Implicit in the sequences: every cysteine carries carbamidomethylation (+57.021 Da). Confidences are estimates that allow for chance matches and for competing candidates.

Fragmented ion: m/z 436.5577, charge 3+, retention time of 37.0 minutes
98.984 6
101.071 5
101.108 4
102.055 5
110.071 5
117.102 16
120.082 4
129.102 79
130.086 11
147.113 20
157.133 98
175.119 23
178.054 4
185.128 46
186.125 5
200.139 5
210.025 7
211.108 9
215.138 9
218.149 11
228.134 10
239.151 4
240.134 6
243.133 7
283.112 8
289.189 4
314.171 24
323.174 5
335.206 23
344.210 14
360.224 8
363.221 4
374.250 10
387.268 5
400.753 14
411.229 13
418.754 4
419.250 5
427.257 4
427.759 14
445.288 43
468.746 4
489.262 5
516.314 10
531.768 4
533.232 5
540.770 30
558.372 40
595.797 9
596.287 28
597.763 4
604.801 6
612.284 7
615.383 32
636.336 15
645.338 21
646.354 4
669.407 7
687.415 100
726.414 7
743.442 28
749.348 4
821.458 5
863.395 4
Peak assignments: immonium Q 101.071; immonium K 101.108; immonium E 102.055; immonium F 120.082; y1-H2O 129.102; y1-NH3 130.086; y1 147.113; a2 200.139; b2-NH3 211.108; y2 218.149; b2 228.134; y3 289.189; y4 360.224; y8^2 411.229; y9^2 468.746; y5 489.262; y11-H2O^2 531.768; y11^2 540.770; y12-H2O^2 595.797; y12-NH3^2 596.287; y12^2 604.801; y6 636.336; y8 821.458
Sequence: VQGSDGKFEAAAK (prob. 0.99)
Mods: none
Chemical formula: C56H90N16O20
Matched intensity: 30%
Bonds covered: 10 of 12
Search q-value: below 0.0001
Protein match: B-type flagellin (fliC, P72151)
Protein positions: 325-337
Order not shown by the fragments: G3-S4, G6-K7
Probable second peptide in the scan: KQVEVLR (2+), giving y1 175.119; y3 387.268; y4 516.314; y5 615.383; y6 743.442

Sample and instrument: Species sampled: Pseudomonas aeruginosa PAO1. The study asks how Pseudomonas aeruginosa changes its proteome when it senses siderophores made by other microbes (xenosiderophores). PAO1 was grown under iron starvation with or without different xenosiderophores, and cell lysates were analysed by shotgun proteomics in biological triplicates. The sample: strain: PAO1; material: cell lysate; medium: iron-starvation medium. Peptides were produced with trypsin as the protease. Instrument for these spectra: Q Exactive.